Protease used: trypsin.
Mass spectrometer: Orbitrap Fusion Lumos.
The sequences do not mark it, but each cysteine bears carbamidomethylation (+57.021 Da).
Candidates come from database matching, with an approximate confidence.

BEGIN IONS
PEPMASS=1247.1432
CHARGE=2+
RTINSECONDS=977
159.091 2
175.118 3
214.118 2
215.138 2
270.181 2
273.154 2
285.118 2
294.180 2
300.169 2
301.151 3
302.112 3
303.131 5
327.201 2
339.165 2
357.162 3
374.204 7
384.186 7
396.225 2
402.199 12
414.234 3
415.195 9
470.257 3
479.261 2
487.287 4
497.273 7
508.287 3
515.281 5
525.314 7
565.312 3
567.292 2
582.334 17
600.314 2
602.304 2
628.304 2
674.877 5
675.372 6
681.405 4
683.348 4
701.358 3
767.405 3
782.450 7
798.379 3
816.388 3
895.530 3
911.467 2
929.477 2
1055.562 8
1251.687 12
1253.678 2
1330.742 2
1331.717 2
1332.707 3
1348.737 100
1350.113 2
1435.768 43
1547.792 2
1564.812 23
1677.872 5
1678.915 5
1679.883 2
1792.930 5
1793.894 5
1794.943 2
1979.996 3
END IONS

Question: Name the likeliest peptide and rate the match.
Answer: TSGGVLWDLESPPVCLTVGPGPVR
Certainty: 99%

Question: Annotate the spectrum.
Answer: 175.12: y1; 525.31: y5; 582.33: y6; 681.41: y7; 782.45: y8; 895.53: y9; 1055.56: y10; 1251.69: y12; 1348.74: y13; 674.88: y13(2+); 1435.77: y14; 1564.81: y15; 1792.93: y17; 303.13: b4; 402.20: b5; 515.28: b6; 701.36: b7; 816.39: b8; 929.48: b9; 508.29: y5-NH3; 565.31: y6-NH3; 1330.74: y13-H2O; 1331.72: y13-NH3; 1547.79: y15-NH3; 285.12: b4-H2O; 384.19: b5-H2O; 497.27: b6-H2O; 683.35: b7-H2O; 798.38: b8-H2O; 911.47: b9-H2O; 374.20: a5; 487.29: a6; 214.12: int. GGV; 215.14: int. LT; 270.18: int. GVL; 294.18: int. PPV; 300.17: int. LW; 301.15: int. SGGV; 302.11: int. WD; 327.20: int. GGVL; 415.20: int. LWD; 567.29: int. PPVCL; 159.09: imm W

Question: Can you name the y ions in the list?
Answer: y1, y5, y6, y7, y8, y9, y10, y12, y13, y14, y15 and y17.

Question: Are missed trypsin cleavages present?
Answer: None.

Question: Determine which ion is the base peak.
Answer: For m/z 1348.737, the assignment is y13: the last 13 residues (PPVCLTVGPGPVR), charge 1+.

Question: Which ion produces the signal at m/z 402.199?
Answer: The identity of the m/z 402.199 peak is b5: the first 5 residues (TSGGV), charge 1+.